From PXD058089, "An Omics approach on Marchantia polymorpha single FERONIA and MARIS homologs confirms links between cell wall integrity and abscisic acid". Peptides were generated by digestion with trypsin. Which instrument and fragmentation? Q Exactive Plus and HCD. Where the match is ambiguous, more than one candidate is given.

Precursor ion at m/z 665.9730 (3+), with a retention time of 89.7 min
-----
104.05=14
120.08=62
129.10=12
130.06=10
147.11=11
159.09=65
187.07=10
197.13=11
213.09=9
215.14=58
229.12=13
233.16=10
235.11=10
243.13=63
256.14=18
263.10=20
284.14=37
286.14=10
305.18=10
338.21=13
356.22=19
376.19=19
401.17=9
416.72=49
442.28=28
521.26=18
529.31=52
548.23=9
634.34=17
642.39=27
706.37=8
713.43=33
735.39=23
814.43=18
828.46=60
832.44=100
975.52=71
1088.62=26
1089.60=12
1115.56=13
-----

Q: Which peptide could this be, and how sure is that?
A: GDIDFMSDPWPTISESAK, probability 0.99

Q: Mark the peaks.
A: 104.05 immonium M, 120.08 immonium F, 129.10 y1-18, 147.11 y1, 159.09 immonium W, 286.14 b3, 305.18 y3, 376.19 int(IDF), 401.17 b4, 416.72 y8(2+), 521.26 y5, 548.23 b5, 634.34 y6, 735.39 y7, 814.43 y8-18, 832.44 y8, 1115.56 y10